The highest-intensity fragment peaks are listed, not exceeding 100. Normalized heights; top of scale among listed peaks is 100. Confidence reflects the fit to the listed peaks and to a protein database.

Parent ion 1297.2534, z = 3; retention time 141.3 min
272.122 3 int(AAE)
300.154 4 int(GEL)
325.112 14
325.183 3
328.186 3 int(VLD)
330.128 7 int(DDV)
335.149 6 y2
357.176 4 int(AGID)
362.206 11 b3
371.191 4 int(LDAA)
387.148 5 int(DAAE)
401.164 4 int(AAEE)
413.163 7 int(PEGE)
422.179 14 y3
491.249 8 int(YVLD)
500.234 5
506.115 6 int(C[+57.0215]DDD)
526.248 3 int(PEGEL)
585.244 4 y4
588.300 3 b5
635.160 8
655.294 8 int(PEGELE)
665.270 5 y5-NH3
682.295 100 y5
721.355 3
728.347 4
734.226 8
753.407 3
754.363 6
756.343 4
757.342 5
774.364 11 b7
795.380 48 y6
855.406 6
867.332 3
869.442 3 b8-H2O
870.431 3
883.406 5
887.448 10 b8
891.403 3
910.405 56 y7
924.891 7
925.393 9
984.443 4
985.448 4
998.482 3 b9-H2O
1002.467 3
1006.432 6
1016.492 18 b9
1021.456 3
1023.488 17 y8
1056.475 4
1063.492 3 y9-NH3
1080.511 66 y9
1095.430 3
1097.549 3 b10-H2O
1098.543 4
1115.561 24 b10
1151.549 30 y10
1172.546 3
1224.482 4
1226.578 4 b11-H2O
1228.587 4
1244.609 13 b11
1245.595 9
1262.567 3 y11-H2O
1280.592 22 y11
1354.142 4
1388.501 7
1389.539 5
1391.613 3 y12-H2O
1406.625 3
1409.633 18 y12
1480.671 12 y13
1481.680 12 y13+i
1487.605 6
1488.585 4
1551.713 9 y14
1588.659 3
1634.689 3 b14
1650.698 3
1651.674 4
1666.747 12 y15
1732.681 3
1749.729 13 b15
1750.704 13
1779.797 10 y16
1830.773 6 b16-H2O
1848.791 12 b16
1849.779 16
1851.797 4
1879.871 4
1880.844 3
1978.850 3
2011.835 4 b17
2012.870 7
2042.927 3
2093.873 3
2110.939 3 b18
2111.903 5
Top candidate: FITPEGELEVEC[+57.0215]DDDVYVLDAAEEAGIDLPYSC[+57.0215]R, 99%
Elemental formula: C168H253N39O63S2 | Precursor mass error: +3.9 ppm | Intensity explained: 72% | Observed mass: 3888.738 Da

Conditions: Source species: Arabidopsis thaliana. Experimental condition: material: seedlings, GFP immunoprecipitate. Enzyme: trypsin. Instrument used: Q Exactive Plus.